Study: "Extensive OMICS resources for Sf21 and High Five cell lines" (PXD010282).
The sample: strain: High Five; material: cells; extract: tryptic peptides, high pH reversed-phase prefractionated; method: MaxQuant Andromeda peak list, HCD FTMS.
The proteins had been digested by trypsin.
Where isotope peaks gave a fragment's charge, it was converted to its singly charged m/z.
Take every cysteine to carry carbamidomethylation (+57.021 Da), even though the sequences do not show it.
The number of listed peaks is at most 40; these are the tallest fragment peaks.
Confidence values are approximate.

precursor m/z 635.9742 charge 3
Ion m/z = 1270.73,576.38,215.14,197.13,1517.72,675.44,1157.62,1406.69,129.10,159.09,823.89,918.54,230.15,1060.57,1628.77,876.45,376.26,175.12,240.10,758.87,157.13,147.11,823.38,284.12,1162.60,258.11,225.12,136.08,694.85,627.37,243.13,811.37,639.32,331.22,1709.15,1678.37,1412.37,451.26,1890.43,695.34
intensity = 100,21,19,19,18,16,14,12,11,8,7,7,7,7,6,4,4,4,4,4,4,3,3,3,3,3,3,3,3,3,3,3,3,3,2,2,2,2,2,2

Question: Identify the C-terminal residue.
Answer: Lysine, symbol K.

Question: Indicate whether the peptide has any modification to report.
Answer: No modification to report.

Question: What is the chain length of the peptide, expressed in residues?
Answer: The peptide is 16 residues long.

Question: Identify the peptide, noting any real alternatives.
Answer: ELEQEDDEGWVTVTKK (prob. 0.99)

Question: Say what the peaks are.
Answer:
- 129.10: y1-H2O
- 147.11: y1
- 159.09: immonium W
- 215.14: a2
- 225.12: b2-H2O
- 243.13: b2
- 376.26: y3
- 451.26: y8-NH3^2
- 576.38: y5
- 639.32: y11^2
- 675.44: y6
- 758.87: y13-H2O^2
- 823.38: y14-H2O^2
- 823.89: y14-NH3^2
- 918.54: y8
- 1162.60: y10
- 1406.69: y12
- 1517.72: y13-NH3

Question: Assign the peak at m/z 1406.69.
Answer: m/z: 1406.69 | Ion: y12 | Description: the last 12 residues (EDDEGWVTVTKK), charge 1+